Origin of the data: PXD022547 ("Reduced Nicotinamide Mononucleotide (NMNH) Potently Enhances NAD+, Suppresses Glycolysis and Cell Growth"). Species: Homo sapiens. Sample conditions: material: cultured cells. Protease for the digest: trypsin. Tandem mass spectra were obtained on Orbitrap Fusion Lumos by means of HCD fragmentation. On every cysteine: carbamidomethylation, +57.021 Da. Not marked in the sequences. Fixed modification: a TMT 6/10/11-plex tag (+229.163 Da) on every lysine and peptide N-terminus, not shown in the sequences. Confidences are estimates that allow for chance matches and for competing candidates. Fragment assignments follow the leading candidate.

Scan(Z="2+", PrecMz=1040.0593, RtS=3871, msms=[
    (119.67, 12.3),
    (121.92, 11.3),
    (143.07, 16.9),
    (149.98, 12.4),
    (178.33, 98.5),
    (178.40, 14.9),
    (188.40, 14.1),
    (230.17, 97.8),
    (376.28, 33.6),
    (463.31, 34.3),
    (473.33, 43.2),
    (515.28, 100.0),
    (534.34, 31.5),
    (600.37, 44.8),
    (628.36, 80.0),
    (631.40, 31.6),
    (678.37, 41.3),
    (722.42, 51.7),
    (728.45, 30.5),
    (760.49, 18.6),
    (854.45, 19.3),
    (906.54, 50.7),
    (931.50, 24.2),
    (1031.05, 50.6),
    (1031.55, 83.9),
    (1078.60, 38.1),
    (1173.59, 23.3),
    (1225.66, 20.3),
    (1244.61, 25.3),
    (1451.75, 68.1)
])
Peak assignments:
- 376.28: y1
- 463.31: y2
- 534.34: y3
- 722.42: y5
- 906.54: y7
- 1078.60: y9
- 1225.66: y10
- 1451.75: y12
- 515.28: b3
- 628.36: b4
- 854.45: b6
- 1173.59: b9
- 1244.61: b10
- 600.37: a4
- 1031.05: prec-H2O^2
- 1031.55: prec-NH3^2
- 230.17: tag ion
Hits:
1) NGNLPEFGDAISTASK	very high, 99%
Mods: only the fixed ones; Calculated mass: 2078.1050 Da; Error: -0.4 ppm; Intensity explained: 70%; Protein match: Talin-1 (TLN1, Q9Y490); Protein positions: 1416-1431; Organism: Homo sapiens; Neutral mass: 2078.104 Da